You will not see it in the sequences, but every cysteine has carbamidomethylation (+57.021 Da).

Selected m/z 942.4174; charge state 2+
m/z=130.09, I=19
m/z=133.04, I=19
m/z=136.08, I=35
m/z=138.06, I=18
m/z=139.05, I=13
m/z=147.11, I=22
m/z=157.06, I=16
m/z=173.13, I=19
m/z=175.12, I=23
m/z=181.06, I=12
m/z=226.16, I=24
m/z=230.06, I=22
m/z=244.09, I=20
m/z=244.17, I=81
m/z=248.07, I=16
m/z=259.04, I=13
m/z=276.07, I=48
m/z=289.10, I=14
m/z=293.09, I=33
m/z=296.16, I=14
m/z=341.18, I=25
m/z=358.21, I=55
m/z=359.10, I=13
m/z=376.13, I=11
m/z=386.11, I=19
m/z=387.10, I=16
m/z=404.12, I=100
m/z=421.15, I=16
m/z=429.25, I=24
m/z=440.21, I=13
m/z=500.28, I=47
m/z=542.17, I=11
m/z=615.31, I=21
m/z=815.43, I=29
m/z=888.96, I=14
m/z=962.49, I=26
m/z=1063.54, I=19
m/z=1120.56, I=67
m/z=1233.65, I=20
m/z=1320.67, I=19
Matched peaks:
- y1 +K, 147.11
- y2 +P, 244.17
- y3 +N, 358.21
- y4 +A, 429.25
- y5 +A, 500.28
- y6 +D, 615.31
- y8 +SL, 815.43
- y9 +F, 962.49
- y10 +T, 1063.54
- y11 +G, 1120.56
- y12 +L, 1233.65
- y13 +S, 1320.67
- b2 +CD, 276.07
- b3 +Q, 404.12
- y1-NH3, 130.09
- y2-H2O, 226.16
- y3-NH3, 341.18
- b3-H2O, 386.11
- b3-NH3, 387.10
- a1, 133.04
- a2, 248.07
- a3, 376.13
- int DQ, 244.09
- int QC, 289.10
First choice: CDQCSLGTFSLDAANPK
Certainty: 99%
Next best: nothing close
Theoretical neutral mass: 1882.8189 Da
Error: +0.7 ppm
Backbone bonds with an ion: 14 of 16
Protein match: Laminin subunit alpha-5 (LAMA5, O15230)
Residues: 1607-1623
Precursor neutral mass: 1882.820 Da
Stretches of unproven order: C1-D2, S10-L11

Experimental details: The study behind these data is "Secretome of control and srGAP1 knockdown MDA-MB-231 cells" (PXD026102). Sampled organism(s): Homo sapiens. Conditioned medium collected after 48 h, concentrated and buffer-exchanged, then TCA/acetone precipitated, reduced, alkylated and trypsin digested, with C18 desalting; nanoLC C18 120-min gradient, Q Exactive HF, data-dependent top-20 HCD. Conditions of this sample: strain: MDA-MB-231; material: conditioned medium (secretome); health: breast cancer; time: 48 h conditioning. The digesting enzyme was trypsin. These spectra were measured on Q Exactive HF.